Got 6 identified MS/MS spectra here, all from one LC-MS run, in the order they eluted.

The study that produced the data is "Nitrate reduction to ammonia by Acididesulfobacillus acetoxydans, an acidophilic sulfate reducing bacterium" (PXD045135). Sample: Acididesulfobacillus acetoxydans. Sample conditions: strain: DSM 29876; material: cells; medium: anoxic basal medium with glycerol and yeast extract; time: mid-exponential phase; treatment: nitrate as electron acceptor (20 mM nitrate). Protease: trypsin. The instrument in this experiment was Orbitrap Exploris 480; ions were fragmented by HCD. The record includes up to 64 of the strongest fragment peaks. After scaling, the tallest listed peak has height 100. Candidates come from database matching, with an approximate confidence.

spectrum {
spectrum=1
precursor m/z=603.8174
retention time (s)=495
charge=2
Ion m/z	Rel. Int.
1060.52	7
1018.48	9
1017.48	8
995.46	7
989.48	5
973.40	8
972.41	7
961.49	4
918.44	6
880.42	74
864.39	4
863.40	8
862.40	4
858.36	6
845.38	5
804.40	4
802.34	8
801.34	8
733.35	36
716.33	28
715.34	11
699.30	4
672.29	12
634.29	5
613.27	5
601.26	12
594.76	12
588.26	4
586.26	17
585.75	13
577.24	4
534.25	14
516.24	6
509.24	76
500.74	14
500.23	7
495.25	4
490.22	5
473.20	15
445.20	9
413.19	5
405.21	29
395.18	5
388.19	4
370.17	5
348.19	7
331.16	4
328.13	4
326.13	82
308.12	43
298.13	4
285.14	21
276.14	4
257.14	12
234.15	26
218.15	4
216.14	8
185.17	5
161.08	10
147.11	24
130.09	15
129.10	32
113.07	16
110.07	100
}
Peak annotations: y1+ +K at 147.11; y2+ +A at 218.15; b5+ at 634.29; b6+ +V at 733.35; b7+ +A at 804.40; b8+ +N at 918.44; b9+ +A at 989.48; b9++ at 495.25; b10+ +A at 1060.52; y1-H2O+ at 129.10; y1-NH3+ at 130.09; b6-NH3+ at 716.33; a9+ at 961.49
Peptide matches:
* ARYQDVANAAK: 99%
Calculated mass: 1205.6153 Da
Backbone bonds with an ion: 6 of 10
Neutral mass: 1205.620 Da
Looks chimeric with: GMHFQAEGNSK, 2+, precursor 603.27. Ions: y2+ at 234.15; b3+ at 326.13; y3+ at 348.19; y4+ at 405.21; b4+ at 473.20; y5+ at 534.25; b6+ at 672.29; b8+ at 858.36; y9+ at 1017.48

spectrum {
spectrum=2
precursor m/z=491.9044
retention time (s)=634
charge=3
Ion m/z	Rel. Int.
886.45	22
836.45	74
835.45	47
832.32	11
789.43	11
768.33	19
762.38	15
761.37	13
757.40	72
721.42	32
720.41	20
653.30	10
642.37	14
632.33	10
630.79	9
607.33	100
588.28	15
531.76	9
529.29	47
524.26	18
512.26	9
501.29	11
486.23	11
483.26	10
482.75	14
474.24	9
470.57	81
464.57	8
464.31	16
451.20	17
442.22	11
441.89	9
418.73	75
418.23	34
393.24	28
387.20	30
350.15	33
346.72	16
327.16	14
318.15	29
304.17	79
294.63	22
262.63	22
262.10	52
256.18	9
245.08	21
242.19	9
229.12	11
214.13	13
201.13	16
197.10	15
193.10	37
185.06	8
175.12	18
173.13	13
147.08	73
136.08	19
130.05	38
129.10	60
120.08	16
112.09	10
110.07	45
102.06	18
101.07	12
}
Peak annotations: y1+ +R at 175.12; y3+ +M[Oxidation]E at 451.20; y4++ +H at 294.63; y6+ +DE at 832.32; y10++ at 630.79; b2+ +GR at 214.13; b5+ +PFA at 529.29; b6+ +L at 642.37; b7+ +D at 757.40; b8+ +E at 886.45; b9++ +H at 512.26; y3-CH4SO+ at 387.20; y4-CH4SO+ at 524.26; y4-CH4SO++ at 262.63; y5-CH4SO+ at 653.30; y5-H2O++ at 350.15; y6-CH4SO+ at 768.33; b2-NH3+ at 197.10; a5+ at 501.29; precursor-CH4SO+++ at 470.57; precursor-NH3+++ at 486.23; Imm-E at 102.06; Imm-H at 110.07; Imm-R-NH3 at 112.09; Imm-F at 120.08
Peptide matches:
* GRPFALDEHM[Oxidation]ER: 99%
Calculated mass: 1472.6830 Da
Backbone bonds with an ion: 7 of 11
Neutral mass: 1472.691 Da

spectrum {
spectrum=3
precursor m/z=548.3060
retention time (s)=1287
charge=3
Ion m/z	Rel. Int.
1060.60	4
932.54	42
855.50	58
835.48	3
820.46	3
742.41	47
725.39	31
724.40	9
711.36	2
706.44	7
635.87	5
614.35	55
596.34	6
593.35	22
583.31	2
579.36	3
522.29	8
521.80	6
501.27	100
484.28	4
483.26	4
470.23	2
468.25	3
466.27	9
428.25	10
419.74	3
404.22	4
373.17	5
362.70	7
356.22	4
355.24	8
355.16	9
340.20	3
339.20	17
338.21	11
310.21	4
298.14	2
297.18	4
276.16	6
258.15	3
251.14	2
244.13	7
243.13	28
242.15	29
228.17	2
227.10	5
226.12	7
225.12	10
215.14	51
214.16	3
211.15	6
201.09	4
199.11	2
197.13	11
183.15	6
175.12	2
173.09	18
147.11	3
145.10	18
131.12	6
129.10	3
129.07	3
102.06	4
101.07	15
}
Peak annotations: y1+ +R at 175.12; y5+ at 593.35; y5++ at 297.18; y6+ +L at 706.44; y7+ +E at 835.48; y8+ +P at 932.54; y9+ +Q at 1060.60; y11++ +PL at 635.87; b2+ +TA at 173.09; b3+ +A at 244.13; b4+ +E at 373.17; b5+ +P at 470.23; b6+ +L at 583.31; y9-H2O++ at 521.80; y9-NH3++ at 522.29; b3-H2O+ at 226.12; b4-H2O+ at 355.16; a2+ at 145.10; int. AEP at 298.14; int. PLQ at 339.20; int. EPLQ at 468.25; Imm-Q at 101.07; Imm-E at 102.06
Peptide matches:
* TAAEPLQPELPAHLR: 99%
Calculated mass: 1641.8839 Da
Backbone bonds with an ion: 10 of 14
Neutral mass: 1641.896 Da

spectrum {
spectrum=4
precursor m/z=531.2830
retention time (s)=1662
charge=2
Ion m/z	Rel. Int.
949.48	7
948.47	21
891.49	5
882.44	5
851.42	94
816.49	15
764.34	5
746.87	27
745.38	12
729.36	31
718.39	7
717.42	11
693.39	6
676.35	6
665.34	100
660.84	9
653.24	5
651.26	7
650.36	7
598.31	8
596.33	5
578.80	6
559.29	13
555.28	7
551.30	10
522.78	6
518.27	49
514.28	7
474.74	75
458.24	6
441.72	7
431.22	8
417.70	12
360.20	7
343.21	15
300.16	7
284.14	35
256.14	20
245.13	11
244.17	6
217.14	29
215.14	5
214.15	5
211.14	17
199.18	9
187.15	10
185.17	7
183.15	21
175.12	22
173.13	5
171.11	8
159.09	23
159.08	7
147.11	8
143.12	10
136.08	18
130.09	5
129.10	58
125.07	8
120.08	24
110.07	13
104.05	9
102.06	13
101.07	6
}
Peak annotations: y1+ +R at 175.12; y3+ +GQ at 360.20; y5+ +SA at 518.27; y6+ +F at 665.34; y7+ +W at 851.42; y8+ +P at 948.47; y8++ at 474.74; b2+ +LP at 211.14; y7-NH3++ at 417.70; a2+ at 183.15; int. SA at 159.08; int. PW-CO at 256.14; int. PW at 284.14; Imm-Q at 101.07; Imm-F at 120.08; Imm-W at 159.09
Peptide matches:
* LPWFSAGQR: 99%
Calculated mass: 1060.5454 Da
Backbone bonds with an ion: 6 of 8
Neutral mass: 1060.551 Da

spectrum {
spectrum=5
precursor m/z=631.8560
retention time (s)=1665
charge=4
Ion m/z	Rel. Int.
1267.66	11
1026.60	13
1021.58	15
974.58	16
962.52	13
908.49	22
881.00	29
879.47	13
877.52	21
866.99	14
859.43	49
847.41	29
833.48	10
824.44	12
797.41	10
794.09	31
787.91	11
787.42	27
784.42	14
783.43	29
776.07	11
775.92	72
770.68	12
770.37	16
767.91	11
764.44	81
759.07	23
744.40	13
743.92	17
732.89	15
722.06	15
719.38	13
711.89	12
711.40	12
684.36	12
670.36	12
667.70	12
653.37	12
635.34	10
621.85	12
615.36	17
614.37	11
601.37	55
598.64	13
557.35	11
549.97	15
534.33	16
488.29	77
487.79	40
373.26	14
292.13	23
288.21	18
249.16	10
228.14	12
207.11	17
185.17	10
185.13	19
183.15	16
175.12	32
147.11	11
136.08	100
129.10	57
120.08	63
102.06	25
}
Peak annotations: y1+ +R at 175.12; y3+ +VV at 373.26; y4+ +D at 488.29; y5+ +L at 601.37; y6+ +Y at 764.44; y7+ +L at 877.52; y8+ +P at 974.58; y8++ at 487.79; b2+ +IA at 185.13; b9+ at 1026.60; b14++ at 711.40; b15++ +E at 775.92; b16++ +P at 824.44; b16+++ at 549.97; b17++ +L at 881.00; b18++ +Y at 962.52; Imm-E at 102.06; Imm-Y at 136.08
Peptide matches:
* IAVLDRTKEPGSPGEPLYLDVVR: 90%
Calculated mass: 2523.3697 Da
Backbone bonds with an ion: 10 of 22
Neutral mass: 2523.395 Da

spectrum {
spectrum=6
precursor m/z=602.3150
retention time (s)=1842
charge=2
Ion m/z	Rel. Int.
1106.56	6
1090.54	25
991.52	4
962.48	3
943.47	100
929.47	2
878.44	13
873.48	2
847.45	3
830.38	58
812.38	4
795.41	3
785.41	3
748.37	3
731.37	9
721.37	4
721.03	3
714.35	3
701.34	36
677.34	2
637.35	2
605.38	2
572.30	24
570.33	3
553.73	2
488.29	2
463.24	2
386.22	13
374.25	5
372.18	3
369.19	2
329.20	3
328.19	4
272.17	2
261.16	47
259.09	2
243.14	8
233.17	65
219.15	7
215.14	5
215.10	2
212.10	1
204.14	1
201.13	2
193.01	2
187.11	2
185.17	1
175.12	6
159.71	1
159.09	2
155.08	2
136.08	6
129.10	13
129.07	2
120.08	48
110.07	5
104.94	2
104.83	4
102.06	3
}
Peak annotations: y1+ +R at 175.12; y2+ +P at 272.17; y3+ +G at 329.20; y4+ +G at 386.22; y5+ +W at 572.30; y6+ +E at 701.34; y7+ +E at 830.38; y8+ +L at 943.47; y9+ +F at 1090.54; b2+ +IF at 261.16; b3+ +L at 374.25; y4-NH3+ at 369.19; y7-H2O+ at 812.38; a2+ at 233.17; int. GP at 155.08; int. GGP at 212.10; int. LE-CO at 215.14; int. LE at 243.14; int. EE at 259.09; int. LEE at 372.18; Imm-E at 102.06; Imm-F at 120.08; Imm-W at 159.09
Peptide matches:
* IFLEEWGGPR: 99%
Calculated mass: 1202.6084 Da
Backbone bonds with an ion: 9 of 9
Neutral mass: 1202.615 Da